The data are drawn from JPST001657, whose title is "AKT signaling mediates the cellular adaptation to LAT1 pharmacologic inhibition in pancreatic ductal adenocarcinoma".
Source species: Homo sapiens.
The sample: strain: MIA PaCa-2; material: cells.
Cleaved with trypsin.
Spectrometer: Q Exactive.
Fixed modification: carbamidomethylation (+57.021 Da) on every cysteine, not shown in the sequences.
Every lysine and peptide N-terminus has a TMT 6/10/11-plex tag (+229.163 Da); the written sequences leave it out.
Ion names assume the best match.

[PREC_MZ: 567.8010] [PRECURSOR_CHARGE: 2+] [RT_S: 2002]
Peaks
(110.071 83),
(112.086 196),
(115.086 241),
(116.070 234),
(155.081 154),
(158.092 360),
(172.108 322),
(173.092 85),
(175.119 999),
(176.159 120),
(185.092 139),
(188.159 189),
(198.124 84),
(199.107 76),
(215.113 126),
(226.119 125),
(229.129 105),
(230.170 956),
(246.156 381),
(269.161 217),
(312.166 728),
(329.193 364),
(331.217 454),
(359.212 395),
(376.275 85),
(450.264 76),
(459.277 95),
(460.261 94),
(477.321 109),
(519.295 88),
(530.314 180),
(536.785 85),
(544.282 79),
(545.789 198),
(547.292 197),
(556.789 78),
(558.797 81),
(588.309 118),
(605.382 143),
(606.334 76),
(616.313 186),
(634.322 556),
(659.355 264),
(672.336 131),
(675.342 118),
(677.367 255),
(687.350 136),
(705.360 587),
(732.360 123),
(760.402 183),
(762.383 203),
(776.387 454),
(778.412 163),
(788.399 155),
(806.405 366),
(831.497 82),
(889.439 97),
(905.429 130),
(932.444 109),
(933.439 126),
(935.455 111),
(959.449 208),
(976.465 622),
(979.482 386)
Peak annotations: 175.119 (y1 +R); 329.193 (y3 +PG); 588.309 (y6 +SAT); 675.342 (y7 +S); 776.387 (y8 +T); 359.212 (b1 +E); 460.261 (b2 +T); 547.292 (b3 +S); 634.322 (b4 +S); 705.360 (b5 +A); 806.405 (b6 +T); 158.092 (y1-NH3); 215.113 (y2-NH3); 312.166 (y3-NH3); 616.313 (b4-H2O); 687.350 (b5-H2O); 788.399 (b6-H2O); 331.217 (a1); 519.295 (a3); 677.367 (a5); 778.412 (a6); 558.797 (parent-H2O++); 155.081 (int(PG)); 173.092 (int(AT)); 199.107 (int(TP)); 112.086 (imm(R-NH3)); 230.170 (tag ion)
Call: ETSSATPGR (confident, 99%)
Mods: only the fixed ones
Formula: C43[13C]4H80N13[15N]O18
Precursor mass error: -0.4 ppm
Cleavages seen: 7 of 8
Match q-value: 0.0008
Protein match: AF4/FMR2 family member 4 (AFF4, Q9UHB7)
Residues: 523-531
Organism: Homo sapiens
Order not fixed by the main ion series: P7-G8